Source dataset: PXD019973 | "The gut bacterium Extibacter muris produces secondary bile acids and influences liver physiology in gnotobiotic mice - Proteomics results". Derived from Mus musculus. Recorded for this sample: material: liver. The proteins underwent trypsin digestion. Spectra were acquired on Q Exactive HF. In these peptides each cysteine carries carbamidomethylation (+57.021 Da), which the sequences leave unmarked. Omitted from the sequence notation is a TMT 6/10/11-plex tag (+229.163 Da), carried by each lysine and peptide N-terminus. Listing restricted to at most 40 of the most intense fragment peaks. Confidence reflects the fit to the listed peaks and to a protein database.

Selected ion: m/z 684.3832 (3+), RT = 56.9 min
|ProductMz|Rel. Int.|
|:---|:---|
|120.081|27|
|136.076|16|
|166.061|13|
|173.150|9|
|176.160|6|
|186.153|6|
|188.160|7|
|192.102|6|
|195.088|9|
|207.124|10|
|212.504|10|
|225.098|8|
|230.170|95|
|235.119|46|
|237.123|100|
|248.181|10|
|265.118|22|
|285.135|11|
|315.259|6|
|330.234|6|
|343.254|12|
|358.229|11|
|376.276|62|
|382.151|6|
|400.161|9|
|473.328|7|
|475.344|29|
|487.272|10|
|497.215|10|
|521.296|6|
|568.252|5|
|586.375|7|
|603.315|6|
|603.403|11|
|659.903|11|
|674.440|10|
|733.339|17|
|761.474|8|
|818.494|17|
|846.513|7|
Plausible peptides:
* QEMN[Deamidated]KDLEEVK 0.99
Molecular formula: C80[13C]12H154N17[15N]3O29S | Calculated monoisotopic mass: 2050.1225 Da | Mass error: +2.6 ppm | Share of listed intensity explained: 38% | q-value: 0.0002 | Observed mass: 2050.128 Da | Order not fixed by the main ion series: M3-N4, K5-D6, L7-E9
Ion assignments: tag ion at 230.170, a1 at 330.234, b1 at 358.229, y1 at 376.276, y2 at 475.344, b2 at 487.272, y3-H2O at 586.375, b6++ at 603.315, y7++ at 659.903, b4 at 733.339, y5 at 846.513